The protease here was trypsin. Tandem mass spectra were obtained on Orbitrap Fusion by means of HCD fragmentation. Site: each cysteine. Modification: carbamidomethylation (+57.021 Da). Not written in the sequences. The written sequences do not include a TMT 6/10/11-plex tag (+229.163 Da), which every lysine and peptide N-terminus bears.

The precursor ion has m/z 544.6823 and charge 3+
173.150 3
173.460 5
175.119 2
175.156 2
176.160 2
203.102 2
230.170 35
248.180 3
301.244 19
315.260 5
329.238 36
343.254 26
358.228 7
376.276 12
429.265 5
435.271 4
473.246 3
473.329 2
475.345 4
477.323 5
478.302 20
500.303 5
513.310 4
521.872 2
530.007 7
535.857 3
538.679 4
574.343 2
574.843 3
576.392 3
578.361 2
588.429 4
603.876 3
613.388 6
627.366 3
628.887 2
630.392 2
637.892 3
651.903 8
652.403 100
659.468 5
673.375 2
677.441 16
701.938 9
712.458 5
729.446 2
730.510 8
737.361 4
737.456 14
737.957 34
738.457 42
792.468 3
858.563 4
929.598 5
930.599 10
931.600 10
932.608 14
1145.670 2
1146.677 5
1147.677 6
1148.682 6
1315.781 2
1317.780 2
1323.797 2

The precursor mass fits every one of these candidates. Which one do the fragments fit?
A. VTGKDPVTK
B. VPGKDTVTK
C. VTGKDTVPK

Candidate B: VPGKDTVTK. In terms of matched b and y ions, the counts are 7 for A, 11 for B and 5 for C.

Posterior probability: 99%
Assigned peaks: 376.276 -> y1; 477.323 -> y2; 576.392 -> y3; 677.441 -> y4; 792.468 -> y5; 603.876 -> y7(2+); 652.403 -> y8(2+); 435.271 -> y8(3+); 329.238 -> b1; 478.302 -> b5(2+); 578.361 -> b7(2+); 628.887 -> b8(2+); 301.244 -> a1; 538.679 -> p-18(3+); 574.343 -> internal-KDT; 627.366 -> internal-PGKD; 230.170 -> cleaved tag